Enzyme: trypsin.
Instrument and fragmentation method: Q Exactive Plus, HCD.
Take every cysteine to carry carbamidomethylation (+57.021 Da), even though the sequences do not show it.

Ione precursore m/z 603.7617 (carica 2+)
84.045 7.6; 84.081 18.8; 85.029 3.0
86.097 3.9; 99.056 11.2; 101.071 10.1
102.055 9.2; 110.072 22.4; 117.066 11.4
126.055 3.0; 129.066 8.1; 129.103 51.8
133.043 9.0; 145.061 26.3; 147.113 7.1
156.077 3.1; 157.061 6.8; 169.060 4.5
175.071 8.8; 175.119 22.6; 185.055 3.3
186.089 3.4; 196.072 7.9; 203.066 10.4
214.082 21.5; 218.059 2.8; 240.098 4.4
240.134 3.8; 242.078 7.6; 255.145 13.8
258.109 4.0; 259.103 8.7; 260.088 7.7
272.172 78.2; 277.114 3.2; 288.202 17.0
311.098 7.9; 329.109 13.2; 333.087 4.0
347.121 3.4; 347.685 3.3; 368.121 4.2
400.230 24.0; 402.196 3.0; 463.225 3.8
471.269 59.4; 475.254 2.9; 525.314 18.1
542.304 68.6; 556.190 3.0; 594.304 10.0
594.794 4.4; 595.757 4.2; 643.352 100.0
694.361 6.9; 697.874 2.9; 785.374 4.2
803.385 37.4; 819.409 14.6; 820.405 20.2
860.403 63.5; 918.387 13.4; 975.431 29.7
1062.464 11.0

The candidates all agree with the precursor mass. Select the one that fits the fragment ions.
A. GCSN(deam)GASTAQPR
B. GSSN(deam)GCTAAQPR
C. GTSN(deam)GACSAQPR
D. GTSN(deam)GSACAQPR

The answer is GSSN(deam)GCTAAQPR, option B. Tally of matched b and y ions: 5 for A, 13 for B, 4 for C and 4 for D.

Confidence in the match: 99%
Peak assignments: immonium Q-17 = 84.045; immonium Q = 101.071; a2 = 117.066; immonium C(cam) = 133.043; b2 = 145.061; internal SS-18 = 157.061; internal SS = 175.071; y1 = 175.119; internal SN(deam)-18 = 185.055; internal SN(deam) = 203.066; b3-18 = 214.082; internal GC = 218.059; internal SN(deam)G-18 = 242.078; y2-17 = 255.145; internal SN(deam)G = 260.088; y2 = 272.172; b4-18 = 329.109; internal N(deam)GC = 333.087; b4 = 347.121; y3 = 400.230; y7^2 = 402.196; y4 = 471.269; y5 = 542.304; y6 = 643.352; y7-18 = 785.374; y7 = 803.385; y8 = 860.403; y9 = 975.431; y10 = 1062.464